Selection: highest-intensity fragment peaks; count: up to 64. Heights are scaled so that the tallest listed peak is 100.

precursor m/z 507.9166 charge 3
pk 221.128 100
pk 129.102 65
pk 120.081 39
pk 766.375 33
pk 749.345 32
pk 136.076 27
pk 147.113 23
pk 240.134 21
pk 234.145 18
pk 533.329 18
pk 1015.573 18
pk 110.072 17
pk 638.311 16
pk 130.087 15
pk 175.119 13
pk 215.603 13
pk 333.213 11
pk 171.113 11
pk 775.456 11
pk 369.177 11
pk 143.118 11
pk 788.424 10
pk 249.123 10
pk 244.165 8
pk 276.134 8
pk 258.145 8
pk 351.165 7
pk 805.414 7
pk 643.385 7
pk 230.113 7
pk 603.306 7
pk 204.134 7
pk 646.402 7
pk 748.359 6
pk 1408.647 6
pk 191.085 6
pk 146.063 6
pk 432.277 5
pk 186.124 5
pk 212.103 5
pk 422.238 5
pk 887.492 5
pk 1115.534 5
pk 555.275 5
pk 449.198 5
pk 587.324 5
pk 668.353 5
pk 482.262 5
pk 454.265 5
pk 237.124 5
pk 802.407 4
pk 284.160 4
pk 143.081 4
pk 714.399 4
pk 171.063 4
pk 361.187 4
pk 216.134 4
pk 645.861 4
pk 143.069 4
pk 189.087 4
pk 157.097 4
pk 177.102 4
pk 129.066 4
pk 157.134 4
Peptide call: LGSMQEAHIYSSAK (95%)
Chemical formula: C65H104N18O22S
Calculated monoisotopic mass: 1520.7293 Da
Mass error: -0.9 ppm
Cleavages seen: 7 of 13
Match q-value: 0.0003
Protein match: Beta-galactosidase (BRADI_4g07990v3, A0A0Q3L2U5)
Organism: Brachypodium distachyon
Matched peaks: 110.072 [Imm-H], 129.102 [y1-H2O], 130.087 [y1-NH3], 136.076 [Imm-Y], 143.118 [a2], 147.113 [y1], 171.113 [b2], 240.134 [b3-H2O], 258.145 [b3], 555.275 [y5], 668.353 [y6], 805.414 [y7], 1115.534 [y10-H2O], 1408.647 [y13]

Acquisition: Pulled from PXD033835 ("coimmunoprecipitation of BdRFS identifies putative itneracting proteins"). Material from Brachypodium distachyon was analysed. Sample conditions: material: leaf; health: healthy; extract: co-immunoprecipitation eluate, in-gel trypsin digest. Digestion protease: trypsin. Instrument = Q Exactive HF. Where isotope peaks gave a fragment's charge, it was converted to its singly charged m/z.